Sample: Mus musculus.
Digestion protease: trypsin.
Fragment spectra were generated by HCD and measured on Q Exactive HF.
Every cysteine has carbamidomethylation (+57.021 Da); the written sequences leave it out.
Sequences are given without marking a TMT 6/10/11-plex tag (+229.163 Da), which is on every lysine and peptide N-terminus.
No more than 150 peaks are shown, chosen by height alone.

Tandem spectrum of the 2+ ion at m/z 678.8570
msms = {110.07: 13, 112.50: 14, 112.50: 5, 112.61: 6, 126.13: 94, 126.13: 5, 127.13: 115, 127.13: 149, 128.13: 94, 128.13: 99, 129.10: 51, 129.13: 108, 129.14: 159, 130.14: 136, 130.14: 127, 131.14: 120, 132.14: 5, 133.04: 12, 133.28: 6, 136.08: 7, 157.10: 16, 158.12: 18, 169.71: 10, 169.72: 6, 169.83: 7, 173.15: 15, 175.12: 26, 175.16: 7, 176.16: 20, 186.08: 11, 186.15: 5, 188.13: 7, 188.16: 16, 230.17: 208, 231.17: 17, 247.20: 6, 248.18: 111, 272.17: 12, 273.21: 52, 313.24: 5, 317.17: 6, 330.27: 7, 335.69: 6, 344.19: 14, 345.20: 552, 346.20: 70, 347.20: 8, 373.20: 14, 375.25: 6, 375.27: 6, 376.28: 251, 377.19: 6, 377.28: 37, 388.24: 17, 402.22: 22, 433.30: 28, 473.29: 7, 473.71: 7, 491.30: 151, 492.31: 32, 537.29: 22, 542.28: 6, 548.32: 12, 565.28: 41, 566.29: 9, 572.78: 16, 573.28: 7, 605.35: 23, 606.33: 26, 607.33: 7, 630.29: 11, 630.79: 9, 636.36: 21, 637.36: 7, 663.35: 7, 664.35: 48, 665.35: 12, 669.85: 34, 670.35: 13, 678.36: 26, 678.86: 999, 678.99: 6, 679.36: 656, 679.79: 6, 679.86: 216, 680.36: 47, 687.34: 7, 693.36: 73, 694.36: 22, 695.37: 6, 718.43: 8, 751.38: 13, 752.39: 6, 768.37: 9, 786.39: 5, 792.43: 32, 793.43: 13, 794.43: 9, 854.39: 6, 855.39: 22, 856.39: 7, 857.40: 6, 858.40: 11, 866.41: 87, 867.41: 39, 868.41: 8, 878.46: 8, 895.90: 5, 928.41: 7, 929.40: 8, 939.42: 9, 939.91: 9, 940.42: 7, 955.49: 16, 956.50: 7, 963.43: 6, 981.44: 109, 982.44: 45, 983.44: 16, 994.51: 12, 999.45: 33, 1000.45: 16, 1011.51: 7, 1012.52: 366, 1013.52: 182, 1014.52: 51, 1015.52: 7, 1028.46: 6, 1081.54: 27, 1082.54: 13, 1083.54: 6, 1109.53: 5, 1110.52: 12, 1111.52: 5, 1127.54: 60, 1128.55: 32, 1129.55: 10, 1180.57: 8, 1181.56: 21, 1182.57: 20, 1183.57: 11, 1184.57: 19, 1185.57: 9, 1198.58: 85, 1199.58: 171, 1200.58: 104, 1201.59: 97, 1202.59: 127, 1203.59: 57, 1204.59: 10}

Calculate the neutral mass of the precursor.
It is 1355.699 Da, since (m/z − 1.00728) × 2 gives that value.

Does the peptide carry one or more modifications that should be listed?
Yes. Modification list: deamidation on N1 and deamidation on N6.

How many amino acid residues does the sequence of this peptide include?
Peptide length = 8 residues.

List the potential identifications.
1. N(+0.98)GYVSN(+0.98)DK, probability 99%

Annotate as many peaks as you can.
376.28: y_1; 491.30: y_2; 606.33: y_3; 693.36: y_4; 792.43: y_5; 955.49: y_6; 1012.52: y_7; 345.20: b_1; 402.22: b_2; 565.28: b_3; 664.35: b_4; 751.38: b_5; 866.41: b_6; 981.44: b_7; 473.29: y_2-H2O; 994.51: y_7-H2O; 963.43: b_7-H2O; 537.29: a_3; 636.36: a_4; 669.85: precursor-H2O++; 678.86: precursor++; 136.08: immonium Y; 230.17: cleaved tag; 126.13: reporter ion; 126.13: reporter ion; 127.13: reporter ion; 127.13: reporter ion; 128.13: reporter ion; 128.13: reporter ion; 129.13: reporter ion; 129.14: reporter ion; 130.14: reporter ion; 130.14: reporter ion; 131.14: reporter ion; 132.14: reporter ion 13C; 231.17: cleaved tag 13C; 346.20: b_1 13C; 347.20: b_1 13C2; 377.28: y_1 13C; 492.31: y_2 13C; 566.29: b_3 13C; 607.33: y_3 13C; 637.36: a_4 13C; 665.35: b_4 13C; 670.35: precursor-H2O++ 13C; 679.36: precursor++ 13C; 679.86: precursor++ 13C2; 680.36: precursor++ 13C3; 694.36: y_4 13C; 695.37: y_4 13C2; 752.39: b_5 13C; 793.43: y_5 13C; 794.43: y_5 13C2; 867.41: b_6 13C; 868.41: b_6 13C2; 956.50: y_6 13C; 982.44: b_7 13C; 983.44: b_7 13C2; 1013.52: y_7 13C; 1014.52: y_7 13C2; 1015.52: y_7 13C3

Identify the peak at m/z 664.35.
The ion b_4 gives the peak at m/z 664.35; it corresponds to the first 4 residues (NGYV), charge 1+.

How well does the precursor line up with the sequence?
By calculation the m/z is 678.8560, which means an error of +1.5 ppm.

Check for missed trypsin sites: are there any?
No.

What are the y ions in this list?
y1, y2, y3, y4, y5, y6 and y7.